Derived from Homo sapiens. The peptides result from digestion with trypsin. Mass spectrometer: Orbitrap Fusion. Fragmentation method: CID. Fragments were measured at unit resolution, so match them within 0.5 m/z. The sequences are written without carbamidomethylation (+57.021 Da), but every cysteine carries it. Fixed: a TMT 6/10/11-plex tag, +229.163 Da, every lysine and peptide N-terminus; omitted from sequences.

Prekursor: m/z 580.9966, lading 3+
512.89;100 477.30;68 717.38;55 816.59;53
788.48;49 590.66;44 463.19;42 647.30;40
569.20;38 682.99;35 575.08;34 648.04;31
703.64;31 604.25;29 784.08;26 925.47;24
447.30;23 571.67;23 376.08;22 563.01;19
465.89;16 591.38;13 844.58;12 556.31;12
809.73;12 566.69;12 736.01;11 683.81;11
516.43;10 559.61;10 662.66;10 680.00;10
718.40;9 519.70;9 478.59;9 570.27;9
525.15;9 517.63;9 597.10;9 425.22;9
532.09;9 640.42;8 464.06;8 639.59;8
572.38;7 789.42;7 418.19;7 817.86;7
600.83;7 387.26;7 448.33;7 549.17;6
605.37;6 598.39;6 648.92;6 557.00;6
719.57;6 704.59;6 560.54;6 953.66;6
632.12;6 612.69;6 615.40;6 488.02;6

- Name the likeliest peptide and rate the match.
  1) AAIAFLHALWQDR (prob. 0.99)

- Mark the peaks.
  {"512.89": "b8²⁺", "477.30": "b7²⁺", "717.38": "y5", "816.59": "b6", "788.48": "y6", "463.19": "y7²⁺", "569.20": "b9²⁺", "575.08": "p-H2O³⁺", "703.64": "b5", "604.25": "y4", "784.08": "b12²⁺", "925.47": "y7", "556.31": "b4", "662.66": "b10²⁺", "718.40": "y5+i", "519.70": "y8²⁺", "789.42": "y6+i", "418.19": "y3", "605.37": "y4+i", "704.59": "b5+i", "953.66": "b7"}

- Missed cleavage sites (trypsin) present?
  It has none.

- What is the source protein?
  Nucleoporin NUP188 (NUP188, Q5SRE5), residues 983 to 995.